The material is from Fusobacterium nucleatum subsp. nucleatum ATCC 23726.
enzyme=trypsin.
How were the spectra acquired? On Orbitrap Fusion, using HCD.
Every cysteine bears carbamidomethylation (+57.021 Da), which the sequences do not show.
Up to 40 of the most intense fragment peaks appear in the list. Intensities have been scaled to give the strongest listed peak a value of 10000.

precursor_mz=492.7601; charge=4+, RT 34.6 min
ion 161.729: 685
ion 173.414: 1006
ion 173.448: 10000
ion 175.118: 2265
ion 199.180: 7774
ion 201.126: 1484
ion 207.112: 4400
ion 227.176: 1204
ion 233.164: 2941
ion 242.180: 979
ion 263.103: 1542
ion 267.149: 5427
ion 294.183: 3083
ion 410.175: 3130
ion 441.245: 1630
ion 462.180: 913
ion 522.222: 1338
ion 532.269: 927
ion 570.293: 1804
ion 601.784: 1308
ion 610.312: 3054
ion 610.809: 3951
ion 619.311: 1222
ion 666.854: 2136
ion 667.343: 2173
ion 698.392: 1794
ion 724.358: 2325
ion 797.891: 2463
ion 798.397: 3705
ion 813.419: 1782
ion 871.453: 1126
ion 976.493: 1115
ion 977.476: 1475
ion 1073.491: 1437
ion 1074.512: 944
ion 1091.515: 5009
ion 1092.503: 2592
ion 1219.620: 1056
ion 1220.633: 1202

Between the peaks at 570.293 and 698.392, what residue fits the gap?
The difference is 128.099, which corresponds to lysine (K), residue mass 128.095.

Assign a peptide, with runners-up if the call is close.
IIFFDIKDYDKEFFK - 0.99

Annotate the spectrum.
* 199.18 = a2
* 227.18 = b2
* 263.10 = int. FD
* 294.18 = y2
* 410.18 = int. FFD
* 441.25 = y3
* 522.22 = int. KDYD
* 532.27 = y12+++
* 570.29 = y4
* 601.78 = y9-NH3++
* 610.31 = y9++
* 610.81 = y9++ isotope
* 666.85 = y10++
* 698.39 = y5
* 724.36 = y11++
* 797.89 = y12++
* 798.40 = y12++ isotope
* 813.42 = y6
* 976.49 = y7
* 1073.49 = y8-H2O
* 1091.52 = y8
* 1219.62 = y9
* 1220.63 = y9 isotope